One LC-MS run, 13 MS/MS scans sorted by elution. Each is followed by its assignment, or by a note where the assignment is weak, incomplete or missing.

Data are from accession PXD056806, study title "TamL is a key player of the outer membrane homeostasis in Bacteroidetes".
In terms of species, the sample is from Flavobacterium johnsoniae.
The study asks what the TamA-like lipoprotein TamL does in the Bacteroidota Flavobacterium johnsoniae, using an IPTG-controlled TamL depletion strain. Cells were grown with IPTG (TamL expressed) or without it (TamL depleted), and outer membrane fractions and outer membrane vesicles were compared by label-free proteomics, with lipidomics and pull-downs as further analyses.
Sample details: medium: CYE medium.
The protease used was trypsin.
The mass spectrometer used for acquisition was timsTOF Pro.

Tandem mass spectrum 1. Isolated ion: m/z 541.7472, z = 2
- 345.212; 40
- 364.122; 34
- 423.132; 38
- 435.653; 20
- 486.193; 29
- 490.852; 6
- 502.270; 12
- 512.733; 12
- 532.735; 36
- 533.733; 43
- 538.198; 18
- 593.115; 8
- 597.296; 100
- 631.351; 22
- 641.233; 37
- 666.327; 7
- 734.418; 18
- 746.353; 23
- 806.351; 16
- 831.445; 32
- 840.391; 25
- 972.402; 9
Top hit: QNENSFSTR (90%)
Fragment matches: 597.296 = y5 | 532.735 = precursor-H2O^2+ | 486.193 = b4 | 840.391 = y7

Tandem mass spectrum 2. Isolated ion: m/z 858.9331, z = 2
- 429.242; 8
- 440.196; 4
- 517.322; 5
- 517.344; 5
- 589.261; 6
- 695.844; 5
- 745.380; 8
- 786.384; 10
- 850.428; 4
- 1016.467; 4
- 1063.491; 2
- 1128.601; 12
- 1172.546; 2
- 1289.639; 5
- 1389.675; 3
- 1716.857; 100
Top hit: VEVTC(cam)PVYDHEIKK (90%)
Fragment matches: 1128.601 = y9 | 429.242 = b4 | 589.261 = b5 | 517.344 = y4 | 850.428 = precursor-NH3^2+ | 1389.675 = y11 | 1063.491 = b9

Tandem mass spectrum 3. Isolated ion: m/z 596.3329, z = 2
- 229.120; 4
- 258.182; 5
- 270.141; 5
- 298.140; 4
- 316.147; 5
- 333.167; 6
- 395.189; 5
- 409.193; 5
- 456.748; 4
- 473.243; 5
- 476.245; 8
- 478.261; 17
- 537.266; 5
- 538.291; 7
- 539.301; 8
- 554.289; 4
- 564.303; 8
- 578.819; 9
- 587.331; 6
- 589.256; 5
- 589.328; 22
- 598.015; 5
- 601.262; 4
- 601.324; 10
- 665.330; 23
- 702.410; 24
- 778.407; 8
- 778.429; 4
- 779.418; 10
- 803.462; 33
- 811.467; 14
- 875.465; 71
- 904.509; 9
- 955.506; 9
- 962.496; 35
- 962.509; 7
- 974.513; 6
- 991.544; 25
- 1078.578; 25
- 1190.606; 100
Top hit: LSSTTLLNTNK (99%)
Fragment matches: 803.462 = y7 | 991.544 = y9 | 1078.578 = y10 | 702.410 = y6 | 589.328 = y5 | 904.509 = y8 | 476.245 = y4 | 587.331 = precursor-H2O^2+ | 974.513 = y9-NH3 | 270.141 = b3-H2O
Apparently also in the isolation window: DLSPLAGM(ox)DKK, 2+, precursor 595.81. Ions: 229.120 = b2 | 537.266 = y4 | 665.330 = y6 | 778.407 = y7 | 875.465 = y8 | 962.496 = y9

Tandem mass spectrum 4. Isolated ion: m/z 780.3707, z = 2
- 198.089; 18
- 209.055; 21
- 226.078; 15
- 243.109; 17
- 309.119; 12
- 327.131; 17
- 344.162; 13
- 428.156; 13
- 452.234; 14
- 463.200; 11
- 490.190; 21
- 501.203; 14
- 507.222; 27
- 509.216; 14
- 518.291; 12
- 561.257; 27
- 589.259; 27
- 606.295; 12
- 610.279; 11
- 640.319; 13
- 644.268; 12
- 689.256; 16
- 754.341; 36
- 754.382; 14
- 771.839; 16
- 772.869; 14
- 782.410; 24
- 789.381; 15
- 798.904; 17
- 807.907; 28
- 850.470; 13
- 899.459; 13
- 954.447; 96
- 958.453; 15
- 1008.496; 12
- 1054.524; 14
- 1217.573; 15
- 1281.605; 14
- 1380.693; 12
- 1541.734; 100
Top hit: QNTYVSLNYDQSK (90%)
Fragment matches: 954.447 = y8 | 754.341 = y6 | 507.222 = b4 | 589.259 = b5-NH3 | 490.190 = b4-NH3 | 243.109 = b2 | 327.131 = b3-NH3 | 226.078 = b2-NH3 | 789.381 = b7-NH3 | 344.162 = b3 | 606.295 = b5

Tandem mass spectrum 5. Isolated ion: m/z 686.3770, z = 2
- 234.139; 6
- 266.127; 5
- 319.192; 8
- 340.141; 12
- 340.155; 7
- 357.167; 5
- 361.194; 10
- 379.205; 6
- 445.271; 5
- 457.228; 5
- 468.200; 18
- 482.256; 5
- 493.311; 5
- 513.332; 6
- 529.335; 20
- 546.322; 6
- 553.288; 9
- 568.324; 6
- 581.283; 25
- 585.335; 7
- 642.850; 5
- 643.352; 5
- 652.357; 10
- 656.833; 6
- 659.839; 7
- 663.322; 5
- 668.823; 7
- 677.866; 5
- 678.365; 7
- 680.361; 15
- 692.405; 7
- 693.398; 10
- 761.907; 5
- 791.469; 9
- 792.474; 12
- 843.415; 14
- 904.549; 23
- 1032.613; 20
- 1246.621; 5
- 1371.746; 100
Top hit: AMHQIVYPITAK (99%)
Fragment matches: 1371.746 = precursor | 581.283 = b5 | 904.549 = y8 | 1032.613 = y9 | 529.335 = y5 | 468.200 = b4 | 680.361 = b6 | 843.415 = b7 | 340.141 = b3 | 652.357 = a6 | 791.469 = y7 | 553.288 = a5 | 319.192 = y3 | 585.335 = y10^2+ | 692.405 = y6 | 678.365 = precursor-NH3^2+ M+1 | 379.205 = HQI internal | 663.322 = b6-NH3 | 677.866 = precursor-NH3^2+

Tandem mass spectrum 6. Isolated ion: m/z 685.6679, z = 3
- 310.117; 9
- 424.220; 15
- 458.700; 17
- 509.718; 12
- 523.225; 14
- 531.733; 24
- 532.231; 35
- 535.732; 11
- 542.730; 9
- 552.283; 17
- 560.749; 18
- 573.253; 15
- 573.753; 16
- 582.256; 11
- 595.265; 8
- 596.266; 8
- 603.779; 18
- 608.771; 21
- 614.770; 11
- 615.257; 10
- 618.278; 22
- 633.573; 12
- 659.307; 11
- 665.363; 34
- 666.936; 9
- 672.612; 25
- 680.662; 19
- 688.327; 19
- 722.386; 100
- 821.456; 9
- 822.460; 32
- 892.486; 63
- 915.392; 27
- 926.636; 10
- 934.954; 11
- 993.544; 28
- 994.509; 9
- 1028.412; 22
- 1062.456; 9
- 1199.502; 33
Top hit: SVDRNNDNFTAVGIQYNK (99%)
Fragment matches: 722.386 = y6 | 892.486 = y8 | 665.363 = y5 | 993.544 = y9 | 915.392 = b8 | 531.733 = b9^2+ | 608.771 = b11-H2O^2+ | 552.283 = y4 | 573.753 = b10-NH3^2+ | 424.220 = y3 | 573.253 = b10-H2O^2+ | 523.225 = b9-NH3^2+ | 582.256 = b10^2+ | 934.954 = y16^2+ | 821.456 = y7 | 1062.456 = b9

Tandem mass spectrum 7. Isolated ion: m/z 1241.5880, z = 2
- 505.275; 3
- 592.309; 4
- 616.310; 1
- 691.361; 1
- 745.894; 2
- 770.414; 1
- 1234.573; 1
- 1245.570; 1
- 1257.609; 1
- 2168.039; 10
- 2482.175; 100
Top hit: WQPYNQLVNNDGTNFVSTAASR (60%)
Fragment matches: 2482.175 = precursor | 2168.039 = y20 | 592.309 = y6 | 505.275 = y5 | 1257.609 = b10

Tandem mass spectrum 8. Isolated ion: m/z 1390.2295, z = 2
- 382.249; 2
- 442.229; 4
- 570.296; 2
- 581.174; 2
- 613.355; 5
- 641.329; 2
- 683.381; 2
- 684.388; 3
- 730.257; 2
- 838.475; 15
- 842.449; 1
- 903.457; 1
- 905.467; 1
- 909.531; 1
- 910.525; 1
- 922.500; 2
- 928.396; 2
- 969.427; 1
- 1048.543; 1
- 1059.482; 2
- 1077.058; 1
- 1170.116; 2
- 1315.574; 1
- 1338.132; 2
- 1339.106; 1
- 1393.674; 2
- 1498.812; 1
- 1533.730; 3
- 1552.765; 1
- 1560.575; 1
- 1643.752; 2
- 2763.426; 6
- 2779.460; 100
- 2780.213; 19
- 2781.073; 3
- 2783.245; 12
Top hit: IEQALQGTVSGVNVTTQSGAPGAPLDIR (60%)
Fragment matches: 2779.460 = precursor | 838.475 = y8 | 613.355 = y5 | 442.229 = b4 | 922.500 = b9-H2O | 683.381 = b6 | 909.531 = y9

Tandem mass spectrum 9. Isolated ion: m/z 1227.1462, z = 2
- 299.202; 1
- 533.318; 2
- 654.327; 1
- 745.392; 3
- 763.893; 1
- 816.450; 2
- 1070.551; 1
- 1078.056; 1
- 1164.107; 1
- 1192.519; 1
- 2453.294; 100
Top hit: KAVYAPDPLDPTQQILIEEGQK (60%)
Fragment matches: 2453.294 = precursor | 745.392 = b7 | 816.450 = y7 | 533.318 = b5 | 299.202 = b3 | 1070.551 = b10 | 1078.056 = y19^2+

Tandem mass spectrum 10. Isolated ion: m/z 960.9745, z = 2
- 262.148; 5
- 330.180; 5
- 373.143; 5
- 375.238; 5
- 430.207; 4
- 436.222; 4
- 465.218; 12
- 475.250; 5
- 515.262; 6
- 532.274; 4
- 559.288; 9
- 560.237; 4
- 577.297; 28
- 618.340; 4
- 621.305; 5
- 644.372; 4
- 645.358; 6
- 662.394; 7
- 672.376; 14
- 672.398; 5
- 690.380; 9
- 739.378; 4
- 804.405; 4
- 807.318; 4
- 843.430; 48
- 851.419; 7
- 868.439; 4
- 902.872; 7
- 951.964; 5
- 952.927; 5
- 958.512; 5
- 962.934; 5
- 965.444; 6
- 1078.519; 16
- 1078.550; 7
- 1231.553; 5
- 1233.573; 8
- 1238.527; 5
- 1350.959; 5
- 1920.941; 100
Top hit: AGTSFIIC(cam)DIPENQISR (90%)
Fragment matches: 1920.941 = precursor | 843.430 = y7 | 577.297 = b6 | 1078.519 = b10 | 672.376 = b7-H2O | 690.380 = b7 | 559.288 = b6-H2O | 965.444 = b9 | 951.964 = precursor-H2O^2+ | 375.238 = y3 | 1231.553 = y10 | 262.148 = y2

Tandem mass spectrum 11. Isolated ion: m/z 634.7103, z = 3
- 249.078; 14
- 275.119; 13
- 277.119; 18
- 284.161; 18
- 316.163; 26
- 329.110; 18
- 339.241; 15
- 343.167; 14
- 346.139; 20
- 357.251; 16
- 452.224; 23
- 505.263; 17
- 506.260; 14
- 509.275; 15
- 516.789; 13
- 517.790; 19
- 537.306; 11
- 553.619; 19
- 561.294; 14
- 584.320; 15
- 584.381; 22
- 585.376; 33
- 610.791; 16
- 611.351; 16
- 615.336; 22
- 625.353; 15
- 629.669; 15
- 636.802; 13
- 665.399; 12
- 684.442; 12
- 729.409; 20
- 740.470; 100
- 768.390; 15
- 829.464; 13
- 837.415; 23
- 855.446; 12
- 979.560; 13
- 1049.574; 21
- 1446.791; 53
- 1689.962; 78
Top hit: IVTVNHISNALGVINPIK (90%)
Fragment matches: 740.470 = y7 | 1689.962 = y16 | 452.224 = TVNH internal | 584.381 = y5 | 1049.574 = b10 | 357.251 = y3 | 339.241 = y3-H2O

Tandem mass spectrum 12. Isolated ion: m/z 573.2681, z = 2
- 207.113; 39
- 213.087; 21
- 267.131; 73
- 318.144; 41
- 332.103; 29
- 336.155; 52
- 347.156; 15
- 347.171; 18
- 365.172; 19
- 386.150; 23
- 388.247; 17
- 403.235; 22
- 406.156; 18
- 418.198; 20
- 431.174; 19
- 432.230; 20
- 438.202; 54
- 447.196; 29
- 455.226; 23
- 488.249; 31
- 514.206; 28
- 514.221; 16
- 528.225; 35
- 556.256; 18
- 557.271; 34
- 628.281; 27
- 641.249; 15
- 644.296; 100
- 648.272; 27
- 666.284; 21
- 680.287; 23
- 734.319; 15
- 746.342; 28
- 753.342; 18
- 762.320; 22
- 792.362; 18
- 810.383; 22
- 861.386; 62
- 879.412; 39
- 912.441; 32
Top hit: SFTLGC(cam)NVTF (90%)
Fragment matches: 267.131 = y2 | 861.386 = b8-H2O | 336.155 = b3 | 318.144 = b3-H2O | 207.113 = a2 | 879.412 = b8 | 488.249 = b5-H2O | 332.103 = GC(cam)N internal | 648.272 = b6-H2O | 762.320 = b7-H2O | 810.383 = y7 | 666.284 = b6 | 792.362 = y7-H2O

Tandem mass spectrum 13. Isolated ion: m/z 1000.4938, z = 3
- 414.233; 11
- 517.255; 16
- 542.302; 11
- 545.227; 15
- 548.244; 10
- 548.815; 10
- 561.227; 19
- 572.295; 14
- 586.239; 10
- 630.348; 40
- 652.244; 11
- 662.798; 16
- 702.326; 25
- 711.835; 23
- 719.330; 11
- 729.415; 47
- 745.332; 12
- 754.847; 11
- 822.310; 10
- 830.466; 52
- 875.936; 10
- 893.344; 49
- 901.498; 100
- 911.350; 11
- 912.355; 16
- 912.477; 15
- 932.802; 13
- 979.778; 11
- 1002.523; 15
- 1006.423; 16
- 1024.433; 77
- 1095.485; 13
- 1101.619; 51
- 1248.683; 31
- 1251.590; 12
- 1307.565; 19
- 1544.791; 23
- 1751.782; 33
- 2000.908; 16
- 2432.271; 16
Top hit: DAFGC(cam)TSTAIAQTIANEFTVATVLTDGPK (90%)
Fragment matches: 901.498 = y9 | 1024.433 = b10 | 830.466 = y8 | 1101.619 = y11 | 893.344 = b9-H2O | 729.415 = y7 | 630.348 = y6 | 1751.782 = b17 | 1248.683 = y12 | 1544.791 = y15-H2O | 1307.565 = b13-NH3 | 1006.423 = b10-H2O | 517.255 = y5 | 2432.271 = y24-NH3 | 1095.485 = b11 | 414.233 = IAQT internal | 652.244 = b6 | 911.350 = b9 | 542.302 = y11-H2O^2+ | 822.310 = b8-H2O